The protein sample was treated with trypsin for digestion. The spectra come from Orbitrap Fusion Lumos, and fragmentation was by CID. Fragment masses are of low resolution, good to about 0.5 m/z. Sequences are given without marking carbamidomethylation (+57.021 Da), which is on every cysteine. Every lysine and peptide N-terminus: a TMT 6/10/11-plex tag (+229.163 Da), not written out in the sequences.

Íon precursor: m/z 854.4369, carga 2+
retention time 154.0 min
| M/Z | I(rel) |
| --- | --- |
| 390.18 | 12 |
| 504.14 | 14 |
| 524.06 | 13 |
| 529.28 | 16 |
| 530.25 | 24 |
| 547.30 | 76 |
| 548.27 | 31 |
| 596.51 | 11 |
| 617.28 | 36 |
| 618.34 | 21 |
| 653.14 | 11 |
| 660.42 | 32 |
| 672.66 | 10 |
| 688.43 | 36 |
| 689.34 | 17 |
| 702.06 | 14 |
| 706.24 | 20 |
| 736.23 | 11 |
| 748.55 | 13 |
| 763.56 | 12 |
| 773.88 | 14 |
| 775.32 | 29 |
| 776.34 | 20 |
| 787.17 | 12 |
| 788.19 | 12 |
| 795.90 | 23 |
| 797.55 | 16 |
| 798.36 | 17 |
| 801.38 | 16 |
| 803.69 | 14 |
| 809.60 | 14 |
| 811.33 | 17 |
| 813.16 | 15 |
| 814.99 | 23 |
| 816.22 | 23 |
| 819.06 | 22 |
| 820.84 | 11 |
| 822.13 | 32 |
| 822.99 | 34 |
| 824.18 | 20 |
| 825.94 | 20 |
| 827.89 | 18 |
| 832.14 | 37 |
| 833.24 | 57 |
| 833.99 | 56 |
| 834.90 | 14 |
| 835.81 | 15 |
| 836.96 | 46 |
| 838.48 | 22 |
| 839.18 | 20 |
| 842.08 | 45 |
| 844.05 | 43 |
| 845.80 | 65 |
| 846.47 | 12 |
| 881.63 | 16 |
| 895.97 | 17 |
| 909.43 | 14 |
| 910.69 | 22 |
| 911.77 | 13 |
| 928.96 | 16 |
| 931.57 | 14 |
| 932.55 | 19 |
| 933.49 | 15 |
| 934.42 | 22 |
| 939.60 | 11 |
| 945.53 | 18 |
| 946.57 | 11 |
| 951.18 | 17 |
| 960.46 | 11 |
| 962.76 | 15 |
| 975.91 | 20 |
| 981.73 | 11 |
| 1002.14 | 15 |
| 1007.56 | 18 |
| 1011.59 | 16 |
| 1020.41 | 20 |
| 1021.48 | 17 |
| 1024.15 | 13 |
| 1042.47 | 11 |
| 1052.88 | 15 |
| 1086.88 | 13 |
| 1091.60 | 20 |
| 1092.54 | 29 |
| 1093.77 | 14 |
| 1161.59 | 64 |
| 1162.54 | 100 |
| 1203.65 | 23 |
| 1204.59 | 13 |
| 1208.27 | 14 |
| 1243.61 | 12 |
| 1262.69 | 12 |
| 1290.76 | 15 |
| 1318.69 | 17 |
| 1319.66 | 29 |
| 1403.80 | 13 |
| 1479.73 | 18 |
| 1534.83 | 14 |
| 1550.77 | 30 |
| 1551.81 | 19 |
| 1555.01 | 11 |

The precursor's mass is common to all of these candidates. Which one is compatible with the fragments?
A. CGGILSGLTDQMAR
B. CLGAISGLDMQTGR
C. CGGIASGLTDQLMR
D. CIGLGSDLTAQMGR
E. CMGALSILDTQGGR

C fits best. Matching the b and y ions to the spectrum gives 8 for A, 3 for B, 15 for C, 4 for D and 5 for E.

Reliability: near certain
Interpreted peaks: y4 (547.30) | precursor-H2O²⁺ (845.80) | b10 (1161.59) | b5 (688.43) | b4 (617.28) | y4 isotope (548.27) | b6 (775.32) | y4-NH3 (530.25) | y10 (1091.60) | y9 (1020.41) | b8 (945.53) | b5 isotope (689.34) | y13 (1318.69) | y4-H2O (529.28) | y8 (933.49) | b3 (504.14) | y11 (1204.59) | y12-H2O (1243.61) | b1 (390.18) | b8 isotope (946.57)